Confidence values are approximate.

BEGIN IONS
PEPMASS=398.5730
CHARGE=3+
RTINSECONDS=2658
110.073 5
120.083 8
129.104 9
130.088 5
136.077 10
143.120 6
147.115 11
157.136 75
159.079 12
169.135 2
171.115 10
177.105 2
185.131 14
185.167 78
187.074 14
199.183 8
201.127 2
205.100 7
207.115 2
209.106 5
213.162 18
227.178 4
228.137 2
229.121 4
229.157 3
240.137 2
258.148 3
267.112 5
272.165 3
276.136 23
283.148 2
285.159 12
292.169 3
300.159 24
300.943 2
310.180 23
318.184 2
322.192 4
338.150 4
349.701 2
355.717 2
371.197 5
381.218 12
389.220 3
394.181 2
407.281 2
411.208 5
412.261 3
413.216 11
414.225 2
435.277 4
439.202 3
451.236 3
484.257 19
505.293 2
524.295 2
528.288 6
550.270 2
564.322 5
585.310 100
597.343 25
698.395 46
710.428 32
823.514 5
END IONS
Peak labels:
147.115 y1 +K
413.216 y3 +HE
207.115 y3++
484.257 y4 +A
597.343 y5 +I
710.428 y6 +L
355.717 y6++
823.514 y7 +I
412.261 y7++
505.293 y9++ +DA
185.131 b2 +AI
300.159 b3 +D
371.197 b4 +A
129.104 y1-H2O
130.088 y1-NH3
258.148 y2-H2O
157.136 a2
272.165 a3
322.192 int. IAH
338.150 int. AHE
435.277 int. LIAH
451.236 int. IAHE
110.073 immonium H
Top hit: AIDAILIAHEK
Probability correct: 99%
Alternatives: none
Modified residues: none
Theoretical neutral mass: 1192.6816 Da
Residues the ladder does not order: A1-I2, H9-E10
Probable second peptide in the scan: VLGFAYK, charge 2, m/z 399.24; its peaks: b2 213.162, y2 310.180, y3 381.218, y4 528.288, y5 585.310, y6 698.395

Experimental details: The peptides come from proteins digested with trypsin. Instrument: Q Exactive HF-X (fragmentation by HCD).